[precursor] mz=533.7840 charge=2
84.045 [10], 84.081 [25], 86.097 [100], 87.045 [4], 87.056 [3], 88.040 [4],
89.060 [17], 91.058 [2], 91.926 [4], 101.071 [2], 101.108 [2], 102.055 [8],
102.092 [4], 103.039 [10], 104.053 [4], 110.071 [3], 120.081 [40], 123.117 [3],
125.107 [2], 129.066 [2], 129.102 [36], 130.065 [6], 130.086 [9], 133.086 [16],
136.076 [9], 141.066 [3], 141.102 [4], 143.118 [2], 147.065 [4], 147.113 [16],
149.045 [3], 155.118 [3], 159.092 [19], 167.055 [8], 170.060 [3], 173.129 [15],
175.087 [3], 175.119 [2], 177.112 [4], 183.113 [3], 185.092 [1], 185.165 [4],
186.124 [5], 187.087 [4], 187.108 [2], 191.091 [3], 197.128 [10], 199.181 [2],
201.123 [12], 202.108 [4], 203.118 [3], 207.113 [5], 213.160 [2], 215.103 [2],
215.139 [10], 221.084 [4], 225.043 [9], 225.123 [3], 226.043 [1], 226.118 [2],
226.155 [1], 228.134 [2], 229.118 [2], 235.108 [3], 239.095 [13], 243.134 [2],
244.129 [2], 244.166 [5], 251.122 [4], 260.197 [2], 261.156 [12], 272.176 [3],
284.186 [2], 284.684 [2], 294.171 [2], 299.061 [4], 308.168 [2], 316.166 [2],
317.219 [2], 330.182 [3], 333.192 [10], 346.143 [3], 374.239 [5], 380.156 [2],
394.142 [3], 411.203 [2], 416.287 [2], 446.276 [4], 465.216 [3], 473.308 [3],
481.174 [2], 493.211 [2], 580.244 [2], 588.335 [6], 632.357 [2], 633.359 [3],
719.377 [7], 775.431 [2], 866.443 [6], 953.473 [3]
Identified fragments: 147.113: y1, 261.156: y2, 374.239: y3, 473.308: y4, 588.335: y5, 719.377: y6, 866.443: y7, 953.473: y8, 201.123: b2, 129.102: y1-H2O, 130.086: y1-NH3, 244.129: y2-NH3, 183.113: b2-H2O, 330.182: b3-H2O, 173.129: a2, 346.143: int MDV, 394.142: int FMD, 481.174: int SFMD, 493.211: int FMDV, 84.081: Imm-K-NH3, 86.097: Imm-L/I, 87.056: Imm-N, 88.040: Imm-D, 101.108: Imm-K, 104.053: Imm-M, 120.081: Imm-F
Proposed peptide: LSFMDVINK
Confidence: very strong
Modified residues: none; Elemental formula: C48H79N11O14S; Calculated mass: 1065.5529 Da; Bonds covered: 8 of 8; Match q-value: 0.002

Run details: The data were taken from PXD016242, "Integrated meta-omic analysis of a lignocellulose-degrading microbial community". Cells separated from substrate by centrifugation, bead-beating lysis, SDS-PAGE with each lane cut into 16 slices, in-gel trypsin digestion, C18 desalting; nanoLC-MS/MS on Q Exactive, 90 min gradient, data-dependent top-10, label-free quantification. Sample conditions: organism: SEM1b microbial consortium (Ruminiclostridium thermocellum, Coprothermobacter proteolyticus, Methanothermobacter thermautotrophicus and others); material: cells from culture; medium: spruce cellulose medium; time: 13 h. Protease: trypsin. Fragmentation by HCD; spectra measured on Q Exactive.